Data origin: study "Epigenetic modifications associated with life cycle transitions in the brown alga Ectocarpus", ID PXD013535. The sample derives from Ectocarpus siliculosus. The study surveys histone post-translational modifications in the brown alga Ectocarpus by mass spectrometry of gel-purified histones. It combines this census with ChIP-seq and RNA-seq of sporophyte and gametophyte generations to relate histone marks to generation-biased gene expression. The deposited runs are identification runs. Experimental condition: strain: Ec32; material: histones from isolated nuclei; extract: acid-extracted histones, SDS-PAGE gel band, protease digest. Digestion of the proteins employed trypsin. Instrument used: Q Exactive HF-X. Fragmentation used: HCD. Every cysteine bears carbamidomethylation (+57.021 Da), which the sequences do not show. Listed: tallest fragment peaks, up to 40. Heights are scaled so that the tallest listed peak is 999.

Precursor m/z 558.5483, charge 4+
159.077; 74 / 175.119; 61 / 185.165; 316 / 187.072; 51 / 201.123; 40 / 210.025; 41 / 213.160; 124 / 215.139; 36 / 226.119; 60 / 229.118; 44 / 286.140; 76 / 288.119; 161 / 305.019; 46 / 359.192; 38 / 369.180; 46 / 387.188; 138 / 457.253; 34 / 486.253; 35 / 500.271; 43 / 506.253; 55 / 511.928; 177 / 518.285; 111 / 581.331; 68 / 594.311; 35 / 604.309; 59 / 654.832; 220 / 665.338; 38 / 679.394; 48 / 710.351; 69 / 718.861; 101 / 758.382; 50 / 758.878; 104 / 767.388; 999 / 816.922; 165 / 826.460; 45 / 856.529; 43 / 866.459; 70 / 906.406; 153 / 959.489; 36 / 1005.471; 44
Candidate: VLTGEVVPQTGDVWRHPNAR
Confidence in the match: firm
Mods: none; Monoisotopic mass: 2230.1607 Da; Error: +1.5 ppm; Bonds covered: 12 of 19; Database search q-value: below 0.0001; Source protein: Elongation factor 3 (Esi_0003_0273, D7FW62)
Explained peaks: 159.08 (internal TG), 175.12 (y1), 185.17 (a2), 187.07 (internal GE), 201.12 (internal EV-CO), 213.16 (b2), 215.14 (internal LT), 226.12 (internal PQ), 229.12 (internal EV), 286.14 (internal GEV), 288.12 (internal TGE), 387.19 (internal TGEV), 457.25 (y4), 500.27 (b5), 511.93 (y13+++), 518.29 (y8++), 581.33 (b6-H2O), 594.31 (y5), 604.31 (y10++), 654.83 (y11++), 710.35 (y12-NH3++), 718.86 (y12++), 758.38 (y13-H2O++), 758.88 (y13-NH3++), 767.39 (y13++), 816.92 (y14++), 866.46 (y15++), 959.49 (y17++)